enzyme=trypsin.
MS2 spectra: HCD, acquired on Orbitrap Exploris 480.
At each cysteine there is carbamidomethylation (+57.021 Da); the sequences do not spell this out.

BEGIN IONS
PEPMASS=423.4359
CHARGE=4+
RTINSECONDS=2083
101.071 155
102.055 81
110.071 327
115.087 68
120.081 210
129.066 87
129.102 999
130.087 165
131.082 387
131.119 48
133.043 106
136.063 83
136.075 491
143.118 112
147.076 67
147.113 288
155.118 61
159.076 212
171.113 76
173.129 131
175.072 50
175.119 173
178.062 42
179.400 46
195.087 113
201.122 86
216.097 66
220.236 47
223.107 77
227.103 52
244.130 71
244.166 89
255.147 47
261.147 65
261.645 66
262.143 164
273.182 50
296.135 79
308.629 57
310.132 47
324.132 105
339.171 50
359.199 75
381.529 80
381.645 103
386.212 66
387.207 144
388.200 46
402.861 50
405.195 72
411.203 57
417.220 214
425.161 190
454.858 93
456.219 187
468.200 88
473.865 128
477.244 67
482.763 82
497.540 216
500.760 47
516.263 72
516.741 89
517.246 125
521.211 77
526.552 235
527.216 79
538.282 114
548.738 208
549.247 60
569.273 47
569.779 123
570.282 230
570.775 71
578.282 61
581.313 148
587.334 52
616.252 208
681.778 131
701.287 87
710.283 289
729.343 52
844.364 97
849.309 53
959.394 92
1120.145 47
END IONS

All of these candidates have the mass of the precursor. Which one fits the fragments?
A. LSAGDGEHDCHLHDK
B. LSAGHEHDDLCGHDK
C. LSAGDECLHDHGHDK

Answer B: LSAGHEHDDLCGHDK. In terms of matched b and y ions, the counts are 10 for A, 16 for B and 10 for C.

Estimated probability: 99%
Fragment annotation: y1 at 147.113, y2 at 262.143, y4 at 456.219, y5 at 616.252, y5++ at 308.629, y6 at 729.343, y7 at 844.364, y8 at 959.394, y9++ at 548.738, y11++ at 681.778, y11+++ at 454.858, y12++ at 710.283, y12+++ at 473.865, y13+++ at 497.540, y14+++ at 526.552, b2 at 201.122, y1-H2O at 129.102, y1-NH3 at 130.087, y2-H2O at 244.130, y12-H2O++ at 701.287, a2 at 173.129, a3 at 244.166, internal SAG at 216.097, internal GHE at 324.132, internal LCGH at 468.200, immonium E at 102.055, immonium H at 110.071, immonium C(cam) at 133.043